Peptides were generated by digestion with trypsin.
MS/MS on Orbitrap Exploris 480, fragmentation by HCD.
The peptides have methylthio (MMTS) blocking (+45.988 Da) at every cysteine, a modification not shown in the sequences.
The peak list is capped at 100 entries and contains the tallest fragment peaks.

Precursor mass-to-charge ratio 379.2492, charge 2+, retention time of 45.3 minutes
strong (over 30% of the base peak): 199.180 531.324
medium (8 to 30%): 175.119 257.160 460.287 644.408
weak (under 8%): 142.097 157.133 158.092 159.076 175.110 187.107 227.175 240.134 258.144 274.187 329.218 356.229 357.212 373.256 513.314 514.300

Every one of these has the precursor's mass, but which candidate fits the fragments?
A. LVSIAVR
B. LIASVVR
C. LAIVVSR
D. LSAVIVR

B, i.e. LIASVVR.

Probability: 0.99
Peak assignments: 158.092 y1-NH3 | 159.076 internal-AS | 175.119 y1 | 187.107 internal-SV | 199.180 a2 | 227.175 b2 | 240.134 internal-ASV-H2O | 257.160 y2-NH3 | 258.144 internal-ASV | 274.187 y2 | 356.229 y3-NH3 | 357.212 internal-ASVV | 373.256 y3 | 460.287 y4 | 513.314 y5-H2O | 514.300 y5-NH3 | 531.324 y5 | 644.408 y6